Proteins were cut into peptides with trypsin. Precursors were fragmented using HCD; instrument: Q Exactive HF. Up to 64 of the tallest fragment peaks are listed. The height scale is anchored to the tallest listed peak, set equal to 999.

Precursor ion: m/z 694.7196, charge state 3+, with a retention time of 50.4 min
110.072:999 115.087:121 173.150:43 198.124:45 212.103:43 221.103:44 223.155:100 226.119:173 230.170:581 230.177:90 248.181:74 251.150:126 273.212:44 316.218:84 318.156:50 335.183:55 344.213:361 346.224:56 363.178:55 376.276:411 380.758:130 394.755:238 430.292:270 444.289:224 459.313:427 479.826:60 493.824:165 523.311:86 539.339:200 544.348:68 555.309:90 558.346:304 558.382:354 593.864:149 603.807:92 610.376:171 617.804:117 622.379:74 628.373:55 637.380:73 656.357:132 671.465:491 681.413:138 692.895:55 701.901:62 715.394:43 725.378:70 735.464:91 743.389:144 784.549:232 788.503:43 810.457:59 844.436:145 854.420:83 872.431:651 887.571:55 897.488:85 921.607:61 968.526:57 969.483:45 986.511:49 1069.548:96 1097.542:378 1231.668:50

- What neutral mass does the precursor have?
  2081.137 Da, i.e. (m/z − 1.00728) × 3.

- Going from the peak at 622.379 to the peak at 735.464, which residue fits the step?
  They sit 113.085 apart, and that matches leucine or isoleucine (L/I) (residue mass 113.084).

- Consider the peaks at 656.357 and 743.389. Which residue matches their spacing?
  A gap of 87.032 fits serine (S), residue mass 87.032.

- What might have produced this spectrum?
  [TMT6plex]-NPNTSEPQHLLVM[Oxidation]K[TMT6plex]
Assignment confidence: firm, 99%

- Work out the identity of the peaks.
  {"110.072": "imm(H)", "230.170": "intact tag", "316.218": "a1", "344.213": "b1", "363.178": "internal PQH", "376.276": "y1", "459.313": "y2-64", "523.311": "y2", "555.309": "b3", "558.382": "y3-64", "617.804": "b9^2", "622.379": "y3", "656.357": "b4", "671.465": "y4-64", "715.394": "a5", "725.378": "b5-18", "735.464": "y4", "743.389": "b5", "784.549": "y5-64", "844.436": "a6", "854.420": "b6-18", "872.431": "b6", "921.607": "y6-64", "969.483": "b7", "1069.548": "a8", "1097.542": "b8"}

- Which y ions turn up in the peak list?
  y1, y2, y3 and y4.

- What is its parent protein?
  Sodium/potassium-transporting ATPase subunit alpha-1 (ATP1A1, P05023), residues 495 to 508.

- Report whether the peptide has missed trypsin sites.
  No, none.

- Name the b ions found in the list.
  b1, b3, b4, b5, b6, b7, b8 and b9.